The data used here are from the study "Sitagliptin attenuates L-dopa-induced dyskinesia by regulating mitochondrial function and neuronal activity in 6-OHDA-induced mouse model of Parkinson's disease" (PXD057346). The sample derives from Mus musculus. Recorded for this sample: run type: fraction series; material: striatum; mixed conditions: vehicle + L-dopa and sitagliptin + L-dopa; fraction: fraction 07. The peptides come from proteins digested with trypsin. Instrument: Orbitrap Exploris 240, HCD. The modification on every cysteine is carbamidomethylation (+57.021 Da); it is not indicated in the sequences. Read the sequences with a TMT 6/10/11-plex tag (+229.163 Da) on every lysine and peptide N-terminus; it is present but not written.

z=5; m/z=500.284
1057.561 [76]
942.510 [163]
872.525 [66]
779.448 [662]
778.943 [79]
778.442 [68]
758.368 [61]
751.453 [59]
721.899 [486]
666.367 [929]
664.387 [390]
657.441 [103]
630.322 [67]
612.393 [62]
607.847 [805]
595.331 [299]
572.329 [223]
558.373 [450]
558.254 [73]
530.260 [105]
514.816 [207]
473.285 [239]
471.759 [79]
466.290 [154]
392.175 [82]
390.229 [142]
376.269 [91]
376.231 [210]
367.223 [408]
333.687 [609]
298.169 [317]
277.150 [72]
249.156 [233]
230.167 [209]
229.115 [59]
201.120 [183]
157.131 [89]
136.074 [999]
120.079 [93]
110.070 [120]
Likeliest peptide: HVEAIYIDIADRSQVLS[-18.0106]K, probability 90%
PTMs: dehydration on S17
Chemical formula: C107[13C]8H187N27[15N]2O32
Bonds covered: 15 of 17
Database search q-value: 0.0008
Protein match: Phosphatidylinositol transfer protein alpha isoform (Pitpna, P53810)
Protein's organism: Mus musculus
Observed mass: 2496.384 Da
Residues the ladder does not order: S13-Q14, L16-S17
Matched peaks: H immonium (110.070) | Y immonium (136.074) | VE-CO internal (201.120) | VE internal (229.115) | cleaved tag (230.167) | IY-CO internal (249.156) | IY internal (277.150) | b3++ (298.169) | b4++ (333.687) | b1 (367.223) | y1 (376.269) | b5++ (390.229) | YID internal (392.175) | b2 (466.290) | b6++ (471.759) | y7++ (514.816) | y3 (558.373) | y8++ (572.329) | b3 (595.331) | y9++ (607.847) | y4 (657.441) | y10++ (664.387) | b4 (666.367) | y11++ (721.899) | a5 (751.453) | y12++ (778.442) | y12++ isotope (778.943) | b5 (779.448) | y6 (872.525) | b6 (942.510)